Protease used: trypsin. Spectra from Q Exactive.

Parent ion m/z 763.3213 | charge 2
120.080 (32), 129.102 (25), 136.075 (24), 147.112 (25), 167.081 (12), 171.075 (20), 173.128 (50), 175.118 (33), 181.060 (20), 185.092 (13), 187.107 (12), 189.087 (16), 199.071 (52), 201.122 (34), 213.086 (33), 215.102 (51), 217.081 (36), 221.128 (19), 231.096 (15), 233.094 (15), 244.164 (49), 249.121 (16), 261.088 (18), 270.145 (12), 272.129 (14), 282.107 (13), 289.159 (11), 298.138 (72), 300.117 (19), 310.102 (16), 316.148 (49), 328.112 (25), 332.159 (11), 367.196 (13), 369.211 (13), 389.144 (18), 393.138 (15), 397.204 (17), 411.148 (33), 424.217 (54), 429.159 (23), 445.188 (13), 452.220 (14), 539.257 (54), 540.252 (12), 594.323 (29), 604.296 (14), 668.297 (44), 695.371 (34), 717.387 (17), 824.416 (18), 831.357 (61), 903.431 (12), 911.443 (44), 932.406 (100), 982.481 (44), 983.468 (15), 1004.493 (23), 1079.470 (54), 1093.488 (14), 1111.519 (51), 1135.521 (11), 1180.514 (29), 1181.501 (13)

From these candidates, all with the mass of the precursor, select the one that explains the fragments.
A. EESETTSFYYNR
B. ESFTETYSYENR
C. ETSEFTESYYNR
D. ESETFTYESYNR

Choice D, ESETFTYESYNR. A count of matched b and y ions gives 4 for A, 6 for B, 8 for C and 10 for D.

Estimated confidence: very high
Fragment assignments:
120.080 imm(F)
136.075 imm(Y)
175.118 y1
189.087 a2
199.071 b2-H2O
217.081 b2
272.129 y2-NH3
289.159 y2
328.112 b3-H2O
429.159 b4-H2O
452.220 y3
539.257 y4
668.297 y5
831.357 y6
932.406 y7
1079.470 y8
1180.514 y9
Likely also present: VDTVEASETGIGGYK/2 at m/z 763.37, with y1 147.112, b2 215.102, b3 316.148, y3 367.196, y4 424.217, y6 594.323, y7 695.371, y8 824.416, y9 911.443, y10 982.481, y11 1111.519